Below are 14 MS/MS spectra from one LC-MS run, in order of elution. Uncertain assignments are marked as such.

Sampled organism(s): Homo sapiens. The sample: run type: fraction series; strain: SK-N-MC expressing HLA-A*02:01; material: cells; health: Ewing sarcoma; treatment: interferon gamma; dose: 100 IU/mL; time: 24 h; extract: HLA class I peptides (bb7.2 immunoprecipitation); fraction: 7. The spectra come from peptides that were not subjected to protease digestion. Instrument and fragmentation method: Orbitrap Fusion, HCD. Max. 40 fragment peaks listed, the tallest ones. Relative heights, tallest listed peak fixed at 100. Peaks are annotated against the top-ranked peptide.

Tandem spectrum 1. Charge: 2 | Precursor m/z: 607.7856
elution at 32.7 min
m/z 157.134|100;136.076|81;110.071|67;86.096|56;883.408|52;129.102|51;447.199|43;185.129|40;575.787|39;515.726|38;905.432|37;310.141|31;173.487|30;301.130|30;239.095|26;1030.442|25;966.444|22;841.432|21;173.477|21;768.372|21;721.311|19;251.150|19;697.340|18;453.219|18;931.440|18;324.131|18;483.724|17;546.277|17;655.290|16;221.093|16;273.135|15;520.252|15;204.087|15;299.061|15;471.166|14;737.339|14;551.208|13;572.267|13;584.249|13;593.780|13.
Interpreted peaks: {"Imm-L/I": 86.096, "Imm-H": 110.071, "Imm-Y": 136.076, "a2": 157.134, "b2": 185.129, "internal-YG": 221.093, "internal-HI": 251.150, "internal-HY-CO": 273.135, "internal-HY": 301.130, "y3": 310.141, "internal-GEH": 324.131, "y4": 447.199, "b8++": 453.219, "internal-M(ox)GEH": 471.166, "y9-CH4SO++": 483.724, "y9++": 515.726, "y10++": 572.267, "parent-CH4SO++": 575.787, "b6": 655.290, "y6": 697.340, "b7": 768.372, "b8-CH4SO": 841.432, "y8": 883.408, "b8": 905.432, "y9-CH4SO": 966.444, "y9": 1030.442}
Candidate: ALM(ox)GEHIHYGA (prob. 0.99)
Elemental formula: C53H79N15O16S | Source protein: Cbp/p300-interacting transactivator 2 (CITED2, Q99967) | Taxon: Homo sapiens | Observed mass: 1213.557 Da | Order not fixed by the main ion series: G4-E5, Y9-A11

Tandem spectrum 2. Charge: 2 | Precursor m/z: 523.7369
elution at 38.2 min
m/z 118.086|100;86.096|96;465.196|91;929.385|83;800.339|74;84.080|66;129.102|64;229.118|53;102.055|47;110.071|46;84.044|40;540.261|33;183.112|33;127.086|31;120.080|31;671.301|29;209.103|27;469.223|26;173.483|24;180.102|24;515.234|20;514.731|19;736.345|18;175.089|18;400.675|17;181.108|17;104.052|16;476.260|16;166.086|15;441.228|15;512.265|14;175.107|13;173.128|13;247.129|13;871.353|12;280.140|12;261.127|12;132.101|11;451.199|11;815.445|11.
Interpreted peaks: {"Imm-E-H2O": 84.044, "Imm-L/I": 86.096, "Imm-E": 102.055, "Imm-M": 104.052, "Imm-H": 110.071, "y1": 118.086, "internal-AH-CO": 181.108, "internal-AH": 209.103, "y2-H2O": 229.118, "y2": 247.129, "b2": 261.127, "internal-AHA": 280.140, "b7++": 400.675, "a4": 441.228, "b8++": 465.196, "b4": 469.223, "b5-CH4SO": 476.260, "a5": 512.265, "parent-H2O++": 514.731, "parent-H2O++ M+1": 515.234, "b5": 540.261, "b6": 671.301, "b7-CH4SO": 736.345, "b7": 800.339, "b8": 929.385}
Candidate: LM(ox)AHAMEEV (prob. 0.99)
Elemental formula: C43H71N11O15S2 | Source protein: KH domain-containing, RNA-binding, signal transduction-associated protein 1 (KHDRBS1, Q07666) | Taxon: Homo sapiens | Observed mass: 1045.459 Da | Order not fixed by the main ion series: L1-M2, A3-H4

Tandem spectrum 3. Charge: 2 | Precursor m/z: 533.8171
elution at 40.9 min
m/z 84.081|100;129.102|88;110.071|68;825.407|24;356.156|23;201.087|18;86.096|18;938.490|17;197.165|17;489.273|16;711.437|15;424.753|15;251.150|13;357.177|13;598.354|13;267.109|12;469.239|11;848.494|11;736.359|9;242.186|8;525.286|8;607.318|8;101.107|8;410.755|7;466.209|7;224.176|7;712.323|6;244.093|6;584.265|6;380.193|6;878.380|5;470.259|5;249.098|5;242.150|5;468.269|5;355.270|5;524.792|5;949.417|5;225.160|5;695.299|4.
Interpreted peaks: {"Imm-K-NH3": 84.081, "Imm-L/I": 86.096, "Imm-K": 101.107, "Imm-H": 110.071, "b2-H2O": 224.176, "b2-NH3": 225.160, "b2": 242.186, "b3": 355.270, "y3": 356.156, "internal-IEH": 380.193, "y8-H2O++": 468.269, "y4": 469.239, "y5": 584.265}
Candidate: IKLKDIEHA (prob. 0.80) or KLKDIEHAL (prob. 0.10) or none of these (prob. 0.10)
Another sequence also explains some of the peaks.
Observed mass: 1065.620 Da
Apparently also in the isolation window: KLLQDLHEA (2+, m/z 533.80): b5 598.354, b6 711.437, y6 712.323, y7 825.407, b7 848.494, y8 938.490

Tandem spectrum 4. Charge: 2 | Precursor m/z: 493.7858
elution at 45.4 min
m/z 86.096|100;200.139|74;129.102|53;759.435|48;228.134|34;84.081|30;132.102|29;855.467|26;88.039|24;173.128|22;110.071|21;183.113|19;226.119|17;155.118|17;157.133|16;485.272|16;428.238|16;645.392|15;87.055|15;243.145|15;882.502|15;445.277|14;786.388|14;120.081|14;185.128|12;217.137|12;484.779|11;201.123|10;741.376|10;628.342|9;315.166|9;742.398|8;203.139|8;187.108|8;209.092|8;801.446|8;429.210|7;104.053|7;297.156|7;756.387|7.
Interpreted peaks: {"Imm-K-NH3": 84.081, "Imm-L/I": 86.096, "a1": 87.055, "y1": 132.102, "internal-SI-CO": 173.128, "internal-SI-H2O": 183.113, "y2-H2O": 185.128, "a2": 200.139, "internal-SI": 201.123, "y2": 203.139, "b2": 228.134, "internal-NK": 243.145, "internal-LNS-H2O": 297.156, "internal-LNS": 315.166, "b8++": 428.238, "b4": 429.210, "y4": 445.277, "parent-H2O++": 484.779, "parent-NH3++": 485.272, "y6": 645.392, "y7": 759.435, "b8": 855.467}
Candidate: NLNSINKAL (prob. 0.99)
Elemental formula: C42H75N13O14 | Source protein: Protein phosphatase 3 catalytic subunit alpha (PPP3CA, Q08209) | Taxon: Homo sapiens | Observed mass: 985.557 Da | Order not fixed by the main ion series: N1-L2, N6-K7

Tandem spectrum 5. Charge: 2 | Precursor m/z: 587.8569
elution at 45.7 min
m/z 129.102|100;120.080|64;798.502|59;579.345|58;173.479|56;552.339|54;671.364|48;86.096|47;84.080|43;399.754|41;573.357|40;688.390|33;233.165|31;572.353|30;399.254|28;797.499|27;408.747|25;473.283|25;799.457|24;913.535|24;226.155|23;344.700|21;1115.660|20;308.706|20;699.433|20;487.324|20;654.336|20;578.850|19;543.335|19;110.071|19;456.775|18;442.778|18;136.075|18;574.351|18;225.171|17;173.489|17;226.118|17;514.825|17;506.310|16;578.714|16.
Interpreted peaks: {"Imm-K-NH3": 84.080, "Imm-L/I": 86.096, "Imm-F": 120.080, "b5++": 344.700, "b3-H2O": 399.254, "b6++": 408.747, "b7-NH3++": 456.775, "y5": 487.324, "b8-NH3++": 506.310, "b8++": 514.825, "b9++": 543.335, "b4": 573.357, "parent-H2O++": 578.850, "parent-NH3++": 579.345, "b5-NH3": 671.364, "b5": 688.390, "b6-NH3": 799.457}
Candidate: RLFRDKIVGA (prob. 0.98)
Elemental formula: C53H91N17O13 | Source protein: Cytoplasmic dynein 2 heavy chain 1 (DYNC2H1, Q8NCM8) | Taxon: Homo sapiens | Observed mass: 1173.699 Da | Order not fixed by the main ion series: R1-R4, I7-V8

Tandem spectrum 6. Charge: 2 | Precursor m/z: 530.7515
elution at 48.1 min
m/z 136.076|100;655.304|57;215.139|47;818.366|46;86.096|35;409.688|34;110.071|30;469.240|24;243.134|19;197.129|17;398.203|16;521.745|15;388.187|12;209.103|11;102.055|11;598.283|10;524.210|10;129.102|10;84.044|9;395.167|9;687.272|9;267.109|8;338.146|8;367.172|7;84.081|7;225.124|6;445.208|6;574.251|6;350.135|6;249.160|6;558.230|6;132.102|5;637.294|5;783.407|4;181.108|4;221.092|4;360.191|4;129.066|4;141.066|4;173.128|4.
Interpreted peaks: {"Imm-E-H2O": 84.044, "Imm-L/I": 86.096, "a1": 102.055, "Imm-H": 110.071, "y1": 132.102, "Imm-Y": 136.076, "internal-AH-CO": 181.108, "internal-AH": 209.103, "a2": 215.139, "internal-YG": 221.092, "b2-H2O": 225.124, "b2": 243.134, "internal-HE": 267.109, "internal-EAH": 338.146, "internal-YGE": 350.135, "b3-H2O": 388.187, "internal-GEAH": 395.167, "y3": 398.203, "y7++": 409.688, "b4-H2O": 445.208, "y4": 469.240, "parent-H2O++": 521.745, "b5-H2O": 574.251, "y5": 598.283, "y6-H2O": 637.294, "y6": 655.304, "y7": 818.366}
Candidate: ELYGEAHEL (prob. 0.99)
Elemental formula: C47H69N11O17 | Source protein: Otoferlin (OTOF, Q9HC10) | Taxon: Homo sapiens | Observed mass: 1059.488 Da | Order not fixed by the main ion series: E1-L2, H7-E8

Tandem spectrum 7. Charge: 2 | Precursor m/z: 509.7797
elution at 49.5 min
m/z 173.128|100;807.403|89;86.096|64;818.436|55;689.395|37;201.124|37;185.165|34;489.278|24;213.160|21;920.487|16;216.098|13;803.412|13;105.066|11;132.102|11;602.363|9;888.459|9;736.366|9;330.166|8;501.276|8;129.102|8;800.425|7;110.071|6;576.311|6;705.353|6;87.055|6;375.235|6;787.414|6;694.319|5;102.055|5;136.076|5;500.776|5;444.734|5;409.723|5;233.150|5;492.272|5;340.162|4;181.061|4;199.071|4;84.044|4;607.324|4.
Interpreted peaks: {"Imm-E-H2O": 84.044, "Imm-L/I": 86.096, "Imm-N": 87.055, "Imm-E": 102.055, "y1": 132.102, "a2": 173.128, "b2": 201.124, "b3": 330.166, "y3": 375.235, "y7++": 409.723, "y4": 489.278, "parent-H2O++": 500.776, "y5": 602.363, "y6": 689.395, "y7-H2O": 800.425, "y7": 818.436}
Candidate: SLESINSRL (prob. 0.99)
Elemental formula: C42H75N13O16 | Source protein: Large ribosomal subunit protein eL30 (RPL30, P62888) | Taxon: Homo sapiens | Observed mass: 1017.545 Da | Order not fixed by the main ion series: S1-L2, S7-R8
Apparently also in the isolation window: VLAERMSTI (2+, m/z 510.28): b2 213.160, y2 233.150, y5 607.324, y6 736.366, b7 787.414, y7 807.403, b8 888.459, y8 920.487

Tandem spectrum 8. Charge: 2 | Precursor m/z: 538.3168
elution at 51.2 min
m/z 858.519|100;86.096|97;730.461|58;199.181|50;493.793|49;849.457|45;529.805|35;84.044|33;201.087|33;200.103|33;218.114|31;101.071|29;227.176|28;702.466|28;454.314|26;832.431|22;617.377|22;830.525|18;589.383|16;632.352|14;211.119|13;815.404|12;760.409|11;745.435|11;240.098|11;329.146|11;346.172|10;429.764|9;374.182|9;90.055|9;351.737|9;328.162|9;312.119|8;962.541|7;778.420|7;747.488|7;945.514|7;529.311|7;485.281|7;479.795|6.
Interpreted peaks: {"Imm-Q-NH3": 84.044, "Imm-L/I": 86.096, "y1": 90.055, "Imm-Q": 101.071, "a2": 199.181, "y2-H2O": 200.103, "y2-NH3": 201.087, "y2": 218.114, "b2": 227.176, "y3-H2O": 328.162, "y3-NH3": 329.146, "y3": 346.172, "b7++": 429.764, "b4": 454.314, "b8-NH3++": 485.281, "b8++": 493.793, "parent-H2O++": 529.311, "parent-NH3++": 529.805, "a5": 589.383, "b5": 617.377, "a6": 702.466, "b6": 730.461, "y6": 778.420, "a7": 830.525, "y7-NH3": 832.431, "y7": 849.457, "b7": 858.519, "y8-NH3": 945.514, "y8": 962.541}
Candidate: LLARYIQQA (prob. 0.99)
Elemental formula: C49H82N14O13 | Source protein: Cholecystokinin (CCK, P06307) | Taxon: Homo sapiens | Observed mass: 1074.619 Da | Order not fixed by the main ion series: none

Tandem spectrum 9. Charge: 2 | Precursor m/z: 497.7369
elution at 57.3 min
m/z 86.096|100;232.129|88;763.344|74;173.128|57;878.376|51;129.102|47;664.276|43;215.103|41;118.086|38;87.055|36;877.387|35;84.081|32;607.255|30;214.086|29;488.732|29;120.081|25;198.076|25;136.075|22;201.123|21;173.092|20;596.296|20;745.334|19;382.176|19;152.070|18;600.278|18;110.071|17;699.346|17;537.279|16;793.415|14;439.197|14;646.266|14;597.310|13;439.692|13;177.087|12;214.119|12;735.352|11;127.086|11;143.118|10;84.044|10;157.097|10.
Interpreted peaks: {"Imm-N": 87.055, "y1": 118.086, "Imm-F": 120.081, "y2-H2O": 214.119, "y2-NH3": 215.103, "y2": 232.129, "parent-H2O++": 488.732, "b7-CH4SO": 600.278, "b6": 607.255, "b7-H2O": 646.266, "b7": 664.276, "b8-CH4SO": 699.346, "a8": 735.352, "b8-H2O": 745.334, "b8": 763.344, "b9": 877.387}
Candidate: FM(ox)GPSAGVNV (prob. 0.90)
Elemental formula: C43H67N11O14S | Source protein: Homeobox protein Nkx-2.4 (NKX2-4, Q9H2Z4) | Taxon: Homo sapiens | Observed mass: 993.459 Da | Order not fixed by the main ion series: F1-A6

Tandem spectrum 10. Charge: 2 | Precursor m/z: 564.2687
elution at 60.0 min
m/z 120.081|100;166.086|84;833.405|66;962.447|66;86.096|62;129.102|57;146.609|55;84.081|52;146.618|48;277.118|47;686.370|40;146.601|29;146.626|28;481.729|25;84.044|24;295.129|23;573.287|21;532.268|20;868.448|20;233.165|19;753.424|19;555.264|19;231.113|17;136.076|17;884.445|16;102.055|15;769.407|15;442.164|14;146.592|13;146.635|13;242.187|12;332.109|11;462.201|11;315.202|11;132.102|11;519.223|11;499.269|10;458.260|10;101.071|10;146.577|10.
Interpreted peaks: {"Imm-E-H2O": 84.044, "Imm-K-NH3": 84.081, "Imm-L/I": 86.096, "Imm-E": 102.055, "Imm-F": 120.081, "y1": 166.086, "b2": 242.187, "y2-H2O": 277.118, "y2": 295.129, "internal-SED": 332.109, "y3": 442.164, "b4": 458.260, "b8++": 481.729, "parent-CH4SO++": 532.268, "parent-H2O++": 555.264, "b5": 573.287, "b6": 686.370, "b7-CH4SO": 769.407, "b7": 833.405, "b8": 962.447}
Candidate: KLSEDLM(ox)EF (prob. 0.99)
Elemental formula: C49H78N10O18S | Source protein: E3 ubiquitin-protein ligase TRAF7 (TRAF7, Q6Q0C0) | Taxon: Homo sapiens | Observed mass: 1126.523 Da | Order not fixed by the main ion series: K1-L2, S3-E4

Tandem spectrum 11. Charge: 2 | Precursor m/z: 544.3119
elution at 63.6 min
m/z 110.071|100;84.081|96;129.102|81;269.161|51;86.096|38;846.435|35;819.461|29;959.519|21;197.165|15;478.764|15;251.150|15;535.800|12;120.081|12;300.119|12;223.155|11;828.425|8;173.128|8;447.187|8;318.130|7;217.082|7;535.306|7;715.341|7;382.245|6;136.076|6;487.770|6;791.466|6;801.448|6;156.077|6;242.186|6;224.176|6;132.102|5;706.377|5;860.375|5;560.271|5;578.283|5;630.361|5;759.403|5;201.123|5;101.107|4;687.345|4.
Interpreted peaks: {"Imm-K-NH3": 84.081, "Imm-L/I": 86.096, "a1": 101.107, "Imm-H": 110.071, "Imm-F": 120.081, "y1": 132.102, "internal-LS-CO": 173.128, "internal-LS": 201.123, "internal-SE": 217.082, "b2-H2O": 224.176, "b2": 242.186, "y2-H2O": 251.150, "y2": 269.161, "internal-SET-H2O": 300.119, "internal-SET": 318.130, "y3": 382.245, "b8++": 478.764, "parent-H2O++": 535.306, "parent-NH3++": 535.800, "y5": 630.361, "b6": 706.377, "y6": 759.403, "a7": 791.466, "b7-H2O": 801.448, "b7": 819.461, "y7-H2O": 828.425, "y7": 846.435, "y8": 959.519}
Candidate: KLSETFLHI (prob. 0.99)
Elemental formula: C51H82N12O14 | Source protein: StAR-related lipid transfer protein 13 (STARD13, Q9Y3M8) | Taxon: Homo sapiens | Observed mass: 1086.609 Da | Order not fixed by the main ion series: T5-F6

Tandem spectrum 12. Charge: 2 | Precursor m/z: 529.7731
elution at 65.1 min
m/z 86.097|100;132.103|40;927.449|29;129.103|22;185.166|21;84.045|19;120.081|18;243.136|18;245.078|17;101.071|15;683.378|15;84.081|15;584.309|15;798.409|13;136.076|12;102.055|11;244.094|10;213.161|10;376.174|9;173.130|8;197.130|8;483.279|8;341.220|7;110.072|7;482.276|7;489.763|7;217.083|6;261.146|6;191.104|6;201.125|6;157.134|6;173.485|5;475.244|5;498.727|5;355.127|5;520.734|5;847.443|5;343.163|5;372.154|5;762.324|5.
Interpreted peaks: {"Imm-E-H2O": 84.045, "Imm-L/I": 86.097, "Imm-Q": 101.071, "Imm-E": 102.055, "y1": 132.103, "a2": 185.166, "b2": 213.161, "internal-DE-CO": 217.083, "y2-H2O": 243.136, "internal-QD": 244.094, "internal-DE": 245.078, "y2": 261.146, "b3": 341.220, "internal-DQV": 343.163, "internal-QDQ": 372.154, "y3": 376.174, "y4": 475.244, "b5": 584.309, "b6": 683.378, "b7": 798.409, "b8": 927.449}
Candidate: VLQDQVDEL (prob. 0.99)
Elemental formula: C45H75N11O18 | Source protein: Ninein (NIN, Q8N4C6) | Taxon: Homo sapiens | Observed mass: 1057.532 Da | Order not fixed by the main ion series: V1-L2, D4-Q5

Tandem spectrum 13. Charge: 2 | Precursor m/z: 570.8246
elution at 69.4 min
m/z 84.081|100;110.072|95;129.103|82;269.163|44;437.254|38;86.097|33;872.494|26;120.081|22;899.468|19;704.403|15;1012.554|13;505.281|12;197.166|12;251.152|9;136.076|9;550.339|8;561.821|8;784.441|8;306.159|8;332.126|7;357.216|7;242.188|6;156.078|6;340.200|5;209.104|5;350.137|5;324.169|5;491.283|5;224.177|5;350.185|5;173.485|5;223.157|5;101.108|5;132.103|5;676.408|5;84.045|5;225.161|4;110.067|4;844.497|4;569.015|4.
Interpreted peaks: {"Imm-K-NH3": 84.081, "Imm-L/I": 86.097, "a1": 101.108, "Imm-H": 110.072, "Imm-F": 120.081, "y1": 132.103, "internal-AH": 209.104, "b2-H2O": 224.177, "b2-NH3": 225.161, "b2": 242.188, "y2-H2O": 251.152, "y2": 269.163, "internal-PAH": 306.159, "internal-DSF-H2O": 332.126, "y3": 340.200, "internal-DSF": 350.137, "b3": 357.216, "y4": 437.254, "b9++": 505.281, "y5": 550.339, "parent-H2O++": 561.821, "a6": 676.408, "b6": 704.403, "y7": 784.441, "a8": 844.497, "b8": 872.494, "y8": 899.468, "y9": 1012.554}
Candidate: KLDSFLPAHL (prob. 0.99)
Elemental formula: C54H85N13O14 | Observed mass: 1139.635 Da | Order not fixed by the main ion series: S4-F5

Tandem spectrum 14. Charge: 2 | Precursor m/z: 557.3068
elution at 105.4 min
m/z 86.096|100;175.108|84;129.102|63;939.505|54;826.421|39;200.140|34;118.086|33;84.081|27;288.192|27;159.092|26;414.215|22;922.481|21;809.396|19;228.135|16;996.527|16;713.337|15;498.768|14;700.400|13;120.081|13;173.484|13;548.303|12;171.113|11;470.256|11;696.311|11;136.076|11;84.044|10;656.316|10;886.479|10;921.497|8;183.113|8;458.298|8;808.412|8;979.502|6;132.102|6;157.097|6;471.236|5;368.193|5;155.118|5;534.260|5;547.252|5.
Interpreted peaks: {"Imm-Q-NH3": 84.044, "Imm-L/I": 86.096, "y1": 118.086, "y2-H2O": 157.097, "Imm-W": 159.092, "internal-GL": 171.113, "y2": 175.108, "a2": 200.140, "b2": 228.135, "y3": 288.192, "b3": 414.215, "y5": 458.298, "b4": 471.236, "parent-H2O++": 548.303, "b6": 656.316, "b7-NH3": 696.311, "y8": 700.400, "b7": 713.337, "b8-H2O": 808.412, "b8-NH3": 809.396, "b8": 826.421, "y9": 886.479, "b9-H2O": 921.497, "b9-NH3": 922.481, "b9": 939.505, "b10-NH3": 979.502, "b10": 996.527}
Candidate: NLWGGQGLLGV (prob. 0.99)
Elemental formula: C51H80N14O14 | Source protein: Golgi reassembly-stacking protein 2 (GORASP2, Q9H8Y8) | Taxon: Homo sapiens | Observed mass: 1112.599 Da | Order not fixed by the main ion series: N1-L2, G5-Q6